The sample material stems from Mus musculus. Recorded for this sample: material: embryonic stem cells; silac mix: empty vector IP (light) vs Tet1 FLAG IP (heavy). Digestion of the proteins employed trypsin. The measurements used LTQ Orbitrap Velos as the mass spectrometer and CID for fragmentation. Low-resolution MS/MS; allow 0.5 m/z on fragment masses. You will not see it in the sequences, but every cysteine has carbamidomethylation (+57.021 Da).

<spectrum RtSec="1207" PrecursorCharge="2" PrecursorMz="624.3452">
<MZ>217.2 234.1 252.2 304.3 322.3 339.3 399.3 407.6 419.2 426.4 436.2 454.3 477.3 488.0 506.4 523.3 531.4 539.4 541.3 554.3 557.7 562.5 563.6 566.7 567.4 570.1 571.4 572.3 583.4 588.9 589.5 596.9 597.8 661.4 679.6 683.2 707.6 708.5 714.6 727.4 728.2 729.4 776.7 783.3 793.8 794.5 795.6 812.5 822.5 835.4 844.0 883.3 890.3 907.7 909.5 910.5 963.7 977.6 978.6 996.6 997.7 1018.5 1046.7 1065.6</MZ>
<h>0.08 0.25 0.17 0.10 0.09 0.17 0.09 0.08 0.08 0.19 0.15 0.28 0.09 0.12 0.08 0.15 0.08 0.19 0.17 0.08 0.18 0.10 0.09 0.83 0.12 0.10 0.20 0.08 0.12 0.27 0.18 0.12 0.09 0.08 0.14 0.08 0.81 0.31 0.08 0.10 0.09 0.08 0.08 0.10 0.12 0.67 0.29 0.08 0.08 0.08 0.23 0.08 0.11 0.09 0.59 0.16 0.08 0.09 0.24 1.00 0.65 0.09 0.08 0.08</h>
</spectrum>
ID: DK[+8.0142]SDSPAIQLR[+10.0083] - 99%
PTMs: a heavy SILAC label on K2 and a heavy SILAC label on R11
Theoretical neutral mass: 1246.6636 Da
Mass error: +9.8 ppm
Share of listed intensity explained: 63%
Backbone bonds with an ion: 7 of 10
Protein: Paired amphipathic helix protein Sin3a (Sin3a, Q60520)
Position in protein: 937-947
Species: Mus musculus
Assignments:
b2-H2O	234.1
b2	252.2
b3-NH3	322.3
b3	339.3
y3	426.4
b4-H2O	436.2
b4	454.3
b5-H2O	523.3
y4	539.4
b5	541.3
y10²⁺	566.7
y6	707.6
y6 iso1	708.5
y7	794.5
y7 iso1	795.6
b8	822.5
y8	909.5
y8 iso1	910.5
y9-H2O	978.6
y9	996.6
y9 iso1	997.7
b10-NH3	1046.7